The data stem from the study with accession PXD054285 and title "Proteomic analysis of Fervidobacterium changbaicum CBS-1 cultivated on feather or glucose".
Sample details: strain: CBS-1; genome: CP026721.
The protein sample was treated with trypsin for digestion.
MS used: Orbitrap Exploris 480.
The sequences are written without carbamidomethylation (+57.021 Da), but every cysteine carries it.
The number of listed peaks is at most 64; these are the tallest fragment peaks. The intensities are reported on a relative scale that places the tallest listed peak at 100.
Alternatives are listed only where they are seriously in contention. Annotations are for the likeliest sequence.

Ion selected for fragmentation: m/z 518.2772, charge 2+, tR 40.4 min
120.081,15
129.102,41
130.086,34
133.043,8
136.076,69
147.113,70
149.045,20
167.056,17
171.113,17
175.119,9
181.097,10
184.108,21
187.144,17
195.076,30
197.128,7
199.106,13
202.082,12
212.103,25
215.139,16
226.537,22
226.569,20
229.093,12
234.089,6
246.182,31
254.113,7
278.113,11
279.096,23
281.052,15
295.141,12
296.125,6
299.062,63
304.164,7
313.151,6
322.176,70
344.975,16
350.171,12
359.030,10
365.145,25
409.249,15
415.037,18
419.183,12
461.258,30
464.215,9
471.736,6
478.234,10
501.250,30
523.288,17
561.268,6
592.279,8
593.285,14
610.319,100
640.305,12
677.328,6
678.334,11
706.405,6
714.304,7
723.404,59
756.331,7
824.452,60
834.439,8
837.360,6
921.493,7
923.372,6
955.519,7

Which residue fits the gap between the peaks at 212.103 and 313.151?
Between the peaks lies a gap of 101.048, matching threonine (T), for which the residue mass is 101.048.

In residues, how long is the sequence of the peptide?
It has 9 residues.

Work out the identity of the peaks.
147.11 is y1 +K, 246.18 is y2 +V, 409.25 is y3 +Y, 523.29 is y4 +N, 610.32 is y5 +S, 723.40 is y6 +L, 824.45 is y7 +T, 461.26 is y8(2+) +P, 212.10 is b2 +NP, 313.15 is b3 +T, 129.10 is y1-18, 130.09 is y1-17, 195.08 is b2-17, 295.14 is b3-18, 296.13 is b3-17, 184.11 is a2, 171.11 is int PT-28, 181.10 is int PT-18, 187.14 is int TL-28, 197.13 is int TL-18, 199.11 is int PT, 202.08 is int SN, 215.14 is int TL, 278.11 is int NY, 365.15 is int SNY, 464.22 is int SNYV, 136.08 is Imm-Y

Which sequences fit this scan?
- NPTLSNYVK (prob. 0.99)

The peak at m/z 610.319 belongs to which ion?
The peak at m/z 610.319 is y5: the last 5 residues (SNYVK), charge 1+.